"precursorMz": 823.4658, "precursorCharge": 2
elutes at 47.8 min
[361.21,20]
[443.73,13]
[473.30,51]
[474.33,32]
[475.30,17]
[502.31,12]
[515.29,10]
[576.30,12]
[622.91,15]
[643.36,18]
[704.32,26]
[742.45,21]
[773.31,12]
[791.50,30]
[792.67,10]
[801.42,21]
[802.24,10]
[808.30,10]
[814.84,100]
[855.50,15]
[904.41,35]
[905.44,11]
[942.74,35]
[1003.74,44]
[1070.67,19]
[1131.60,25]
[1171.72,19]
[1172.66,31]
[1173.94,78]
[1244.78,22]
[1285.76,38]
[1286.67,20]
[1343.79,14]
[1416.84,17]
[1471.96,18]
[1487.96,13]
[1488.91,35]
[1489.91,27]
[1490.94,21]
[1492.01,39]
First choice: [TMT6plex]-MNTQSIVQLVQR [0.99]
Mods: a TMT 6/10/11-plex tag on the N-terminus | Precursor mass error: -0.8 ppm | Share of listed intensity explained: 56% | Bond coverage: 11 of 11 | Source protein: Acetyl-CoA carboxylase 1 (ACACA, Q13085) | Position in protein: 963-974 | Protein's organism: Homo sapiens | Precursor neutral mass: 1644.917 Da | Termini: one end was not made by the enzyme | Residues the ladder does not order: none
Interpreted peaks: 361.21 b(1) | 515.29 y(4) | 576.30 b(3) | 643.36 y(5) | 704.32 b(4) | 742.45 y(6) | 773.31 b(5)-H2O | 791.50 b(5) | 792.67 b(5) isotope | 814.84 parent-H2O++ | 855.50 y(7) | 904.41 b(6) | 905.44 b(6) isotope | 942.74 y(8) | 1003.74 b(7) | 1070.67 y(9) | 1131.60 b(8) | 1171.72 y(10) | 1244.78 b(9) | 1285.76 y(11) | 1286.67 y(11) isotope | 1343.79 b(10) | 1471.96 b(11)

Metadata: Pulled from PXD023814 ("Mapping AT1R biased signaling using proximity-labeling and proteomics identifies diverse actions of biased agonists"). The sample derives from Homo sapiens. The sample: material: cells (streptavidin-enriched proximity-labeled proteins); genotype: doxycycline-inducible AT1R-APEX overexpression; extract: biotin-streptavidin enrichment; method: TMT multiplexed labeling, Orbitrap. The proteins underwent trypsin digestion. Fragment ions were generated by CID. Expect fragment mass errors of up to 0.5 m/z.